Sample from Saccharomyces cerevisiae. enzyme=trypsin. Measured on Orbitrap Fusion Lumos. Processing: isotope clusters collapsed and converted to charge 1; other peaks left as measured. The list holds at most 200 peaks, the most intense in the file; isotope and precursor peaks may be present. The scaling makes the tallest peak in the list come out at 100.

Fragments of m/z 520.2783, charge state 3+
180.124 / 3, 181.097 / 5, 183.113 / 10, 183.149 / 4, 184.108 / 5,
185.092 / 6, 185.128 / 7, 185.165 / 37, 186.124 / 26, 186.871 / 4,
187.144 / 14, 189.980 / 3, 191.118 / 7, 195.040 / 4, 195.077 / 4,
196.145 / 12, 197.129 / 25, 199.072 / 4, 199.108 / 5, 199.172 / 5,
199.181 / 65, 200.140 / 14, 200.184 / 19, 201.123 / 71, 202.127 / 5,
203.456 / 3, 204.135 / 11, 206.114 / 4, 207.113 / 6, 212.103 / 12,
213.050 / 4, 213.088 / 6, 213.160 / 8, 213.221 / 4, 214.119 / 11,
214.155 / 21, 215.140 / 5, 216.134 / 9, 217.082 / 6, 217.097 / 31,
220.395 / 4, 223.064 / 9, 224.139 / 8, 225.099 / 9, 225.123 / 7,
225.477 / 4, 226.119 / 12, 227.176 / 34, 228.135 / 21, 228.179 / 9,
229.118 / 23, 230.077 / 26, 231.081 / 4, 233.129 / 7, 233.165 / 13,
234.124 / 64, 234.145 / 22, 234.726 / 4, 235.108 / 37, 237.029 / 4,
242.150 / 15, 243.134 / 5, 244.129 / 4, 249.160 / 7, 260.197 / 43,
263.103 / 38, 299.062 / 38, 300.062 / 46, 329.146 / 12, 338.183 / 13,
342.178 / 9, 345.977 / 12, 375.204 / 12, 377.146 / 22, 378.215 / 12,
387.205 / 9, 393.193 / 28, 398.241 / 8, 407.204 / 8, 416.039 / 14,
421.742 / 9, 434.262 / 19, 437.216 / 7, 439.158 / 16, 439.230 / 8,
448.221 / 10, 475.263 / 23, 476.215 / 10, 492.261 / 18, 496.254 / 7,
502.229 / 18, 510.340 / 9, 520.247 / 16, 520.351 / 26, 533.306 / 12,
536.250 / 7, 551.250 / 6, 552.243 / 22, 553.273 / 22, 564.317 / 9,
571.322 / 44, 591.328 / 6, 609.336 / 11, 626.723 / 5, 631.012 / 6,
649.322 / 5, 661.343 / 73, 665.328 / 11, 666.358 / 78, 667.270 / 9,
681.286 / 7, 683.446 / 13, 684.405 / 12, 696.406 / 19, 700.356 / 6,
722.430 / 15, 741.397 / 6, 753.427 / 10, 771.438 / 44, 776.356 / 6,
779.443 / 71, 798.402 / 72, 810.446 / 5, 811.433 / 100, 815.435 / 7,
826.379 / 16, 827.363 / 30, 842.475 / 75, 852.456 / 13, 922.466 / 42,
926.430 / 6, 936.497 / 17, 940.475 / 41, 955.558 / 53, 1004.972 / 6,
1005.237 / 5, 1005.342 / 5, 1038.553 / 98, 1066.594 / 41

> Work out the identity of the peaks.
216.13: y2-H2O; 234.15: y2; 235.11: a2; 263.10: b2; 377.15: b3; 421.74: y8++; 434.26: y4; 448.22: a4; 476.22: b4; 533.31: y10-H2O++; 571.32: y5; 684.41: y6; 753.43: y7-H2O; 771.44: y7; 842.48: y8; 955.56: y9; 1066.59: y10-NH3

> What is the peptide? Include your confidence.
FDNVQLASLHSISK (confidence 0.99)

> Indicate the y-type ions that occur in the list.
y2, y4, y5, y6, y7, y8 and y9.

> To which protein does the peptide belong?
Inactive alanine aminotransferase (ALT2, P52892), residues 314 to 327.

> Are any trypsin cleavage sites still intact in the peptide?
There are none.

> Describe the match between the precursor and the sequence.
The calculated m/z is 520.2790, so the error is -1.3 ppm.